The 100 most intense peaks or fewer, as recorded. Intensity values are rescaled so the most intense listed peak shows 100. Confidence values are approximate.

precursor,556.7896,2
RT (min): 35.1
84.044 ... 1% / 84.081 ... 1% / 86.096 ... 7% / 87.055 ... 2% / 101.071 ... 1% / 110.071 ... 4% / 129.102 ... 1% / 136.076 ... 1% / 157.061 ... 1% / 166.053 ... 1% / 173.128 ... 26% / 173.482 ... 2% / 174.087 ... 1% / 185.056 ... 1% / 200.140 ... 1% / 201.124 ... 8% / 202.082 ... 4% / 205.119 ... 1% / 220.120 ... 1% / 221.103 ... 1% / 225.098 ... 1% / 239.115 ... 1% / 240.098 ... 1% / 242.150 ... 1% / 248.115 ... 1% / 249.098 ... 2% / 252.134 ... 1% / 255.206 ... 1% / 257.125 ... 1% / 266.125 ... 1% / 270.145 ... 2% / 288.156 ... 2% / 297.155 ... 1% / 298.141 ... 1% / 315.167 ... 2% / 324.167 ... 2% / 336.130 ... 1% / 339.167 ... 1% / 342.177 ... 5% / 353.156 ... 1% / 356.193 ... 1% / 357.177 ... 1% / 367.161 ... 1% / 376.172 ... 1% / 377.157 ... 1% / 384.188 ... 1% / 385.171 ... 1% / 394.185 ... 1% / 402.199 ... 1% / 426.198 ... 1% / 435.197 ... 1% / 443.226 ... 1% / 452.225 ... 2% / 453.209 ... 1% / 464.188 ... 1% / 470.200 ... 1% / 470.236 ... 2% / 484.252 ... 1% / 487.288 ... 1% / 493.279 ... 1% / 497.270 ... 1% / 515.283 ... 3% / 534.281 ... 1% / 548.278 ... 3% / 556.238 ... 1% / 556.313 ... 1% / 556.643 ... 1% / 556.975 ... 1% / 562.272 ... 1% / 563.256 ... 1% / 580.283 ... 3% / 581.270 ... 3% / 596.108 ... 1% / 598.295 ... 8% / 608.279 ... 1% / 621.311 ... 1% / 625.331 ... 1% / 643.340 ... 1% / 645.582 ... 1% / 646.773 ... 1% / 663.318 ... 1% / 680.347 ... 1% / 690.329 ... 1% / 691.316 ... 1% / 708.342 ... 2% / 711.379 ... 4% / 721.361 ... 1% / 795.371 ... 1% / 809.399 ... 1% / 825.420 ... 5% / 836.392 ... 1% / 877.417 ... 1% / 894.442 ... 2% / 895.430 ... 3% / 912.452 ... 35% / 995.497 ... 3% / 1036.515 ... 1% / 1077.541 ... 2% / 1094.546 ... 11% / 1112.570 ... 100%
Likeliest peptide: SLSNIQQHSV 99%
Modified residues: none; Calculated monoisotopic mass: 1111.5622 Da; Mass error: +2.2 ppm; Bond coverage: 8 of 9; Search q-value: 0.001; Source protein: Disintegrin and metalloproteinase domain-containing protein 17 (ADAM17, P78536); Residues: 46-55; Protein's organism: Homo sapiens
Peak labels: 1112.570 parent, 912.452 y8, 173.128 a2, 201.124 b2, 598.295 y5, 86.096 immonium L/I, 342.177 y3, 825.420 y7, 711.379 y6, 110.071 immonium H, 202.082 internal-SN, 995.497 b9, 581.270 y5-NH3, 580.283 y5-H2O, 895.430 y8-NH3, 515.283 b5, 548.278 parent-NH3++, 470.236 y4, 894.442 y8-H2O, 270.145 b3-H2O, 324.167 y3-H2O, 315.167 internal-LSN, 288.156 b3, 87.055 immonium N, 452.225 y4-H2O, 402.199 b4, 453.209 y4-NH3, 384.188 b4-H2O, 225.098 internal-HS, 205.119 y2, 643.340 b6, 266.125 internal-QH, 257.125 internal-QQ, 356.193 y6++, 394.185 internal-QQH, 385.171 b4-NH3, 497.270 b5-H2O, 487.288 a5, 101.071 immonium Q, 242.150 internal-IQ, 84.044 immonium Q-NH3, 174.087 internal-SN-CO, 443.226 internal-SNIQ, 625.331 b6-H2O, 297.155 internal-LSN-H2O, 353.156 internal-QHS, 484.252 internal-NIQQ

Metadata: Sample origin: Homo sapiens. Peptides analyzed as is, no protease digest. Mass spectrometer used: Orbitrap Fusion.